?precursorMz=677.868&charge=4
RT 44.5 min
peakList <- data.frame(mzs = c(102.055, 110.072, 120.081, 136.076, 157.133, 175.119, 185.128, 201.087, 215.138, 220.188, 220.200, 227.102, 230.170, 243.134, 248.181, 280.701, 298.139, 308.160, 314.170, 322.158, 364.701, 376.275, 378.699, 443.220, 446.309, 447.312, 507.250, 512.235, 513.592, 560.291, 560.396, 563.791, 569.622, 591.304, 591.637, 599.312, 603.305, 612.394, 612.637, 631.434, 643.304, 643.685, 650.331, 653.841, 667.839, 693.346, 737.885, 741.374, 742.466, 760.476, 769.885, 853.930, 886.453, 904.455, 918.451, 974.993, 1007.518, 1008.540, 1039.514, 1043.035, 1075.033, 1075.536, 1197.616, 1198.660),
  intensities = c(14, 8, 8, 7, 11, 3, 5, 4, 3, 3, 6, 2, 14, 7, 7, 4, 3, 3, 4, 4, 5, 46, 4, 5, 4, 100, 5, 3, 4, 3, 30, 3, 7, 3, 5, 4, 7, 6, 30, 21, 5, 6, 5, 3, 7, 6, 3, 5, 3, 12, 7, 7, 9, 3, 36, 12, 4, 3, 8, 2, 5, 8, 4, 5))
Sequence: (+229.16)-EM(+15.99)HIEQLAHFGPAEIEAIAK(+229.16)
How sure: secure
Calculated mass: 2707.4409 Da | Matched intensity: 82% | Protein: Type I-E CRISPR-associated protein Cas7/Cse4/CasC (cas7e, A0ABX6ND85) | Location: 151-170 | Taxon: Oceanidesulfovibrio marinus | Neutral mass: 2707.443 Da
Fragment annotation: y2 at 447.312; y1 at 376.275; b14 2+ at 918.451; y3 at 560.396; b14 3+ at 612.637; y4 at 631.434; immonium E at 102.055; whole tag at 230.170; y5 at 760.476; b15 2+ at 974.993; int LA-CO at 157.133; immonium F at 120.081; b17 2+ M+1 at 1075.536; b16 2+ at 1039.514; immonium H at 110.072; b13 3+ at 569.622; int IE at 243.134; b9 2+ at 667.839; b13 2+ at 853.930; b11 2+ at 769.885; b16 3+ at 693.346; b5 2+ at 443.220; b3 at 643.304; b10 2+ at 741.374; b15 3+ at 650.331; int LA at 185.128; b6 2+ at 507.250; b17 2+ at 1075.033; int AE at 201.087; b3 2+ at 322.158; b4 2+ at 378.699; int AEI at 314.170; b8 2+ at 599.312; y3 2+ at 280.701; b8 at 1197.616; b11 3+ at 513.592; int IE-CO at 215.138; b7 2+ at 563.791; int PAE at 298.139; y5-H2O at 742.466

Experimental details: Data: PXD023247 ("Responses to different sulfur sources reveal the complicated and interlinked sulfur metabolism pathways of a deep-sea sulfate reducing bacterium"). The biological material was derived from Oceanidesulfovibrio marinus. Sample details: run type: fraction series; strain: CS1; material: cells. For digestion, trypsin was used. These are HCD spectra acquired on Q Exactive Plus.